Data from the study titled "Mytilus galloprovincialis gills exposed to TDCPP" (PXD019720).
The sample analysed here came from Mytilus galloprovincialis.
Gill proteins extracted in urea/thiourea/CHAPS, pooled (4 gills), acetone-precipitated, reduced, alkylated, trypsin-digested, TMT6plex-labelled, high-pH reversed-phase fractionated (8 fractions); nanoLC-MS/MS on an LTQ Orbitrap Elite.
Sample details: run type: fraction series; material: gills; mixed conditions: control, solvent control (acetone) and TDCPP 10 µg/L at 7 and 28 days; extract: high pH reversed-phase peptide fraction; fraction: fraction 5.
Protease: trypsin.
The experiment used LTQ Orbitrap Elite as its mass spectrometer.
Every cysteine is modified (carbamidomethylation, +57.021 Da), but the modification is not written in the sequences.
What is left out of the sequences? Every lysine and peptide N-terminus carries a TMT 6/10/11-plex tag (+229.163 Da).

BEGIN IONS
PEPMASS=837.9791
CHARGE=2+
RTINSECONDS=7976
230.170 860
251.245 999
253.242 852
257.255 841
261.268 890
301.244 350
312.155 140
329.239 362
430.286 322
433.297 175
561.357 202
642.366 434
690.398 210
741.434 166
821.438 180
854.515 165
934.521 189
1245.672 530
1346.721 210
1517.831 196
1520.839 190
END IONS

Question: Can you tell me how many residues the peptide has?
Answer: 11 residues long.

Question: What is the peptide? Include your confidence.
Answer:
1) VTPDVLMEQGK (99%)

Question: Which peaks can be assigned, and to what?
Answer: 230.17 [cleaved tag]; 301.24 [a1]; 312.16 [internal PDV]; 329.24 [b1]; 430.29 [b2]; 433.30 [y2]; 561.36 [y3]; 642.37 [b4]; 690.40 [y4]; 741.43 [b5]; 821.44 [y5]; 854.52 [b6]; 934.52 [y6]; 1245.67 [y9]; 1346.72 [y10]

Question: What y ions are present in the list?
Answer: y2, y3, y4, y5, y6, y9 and y10.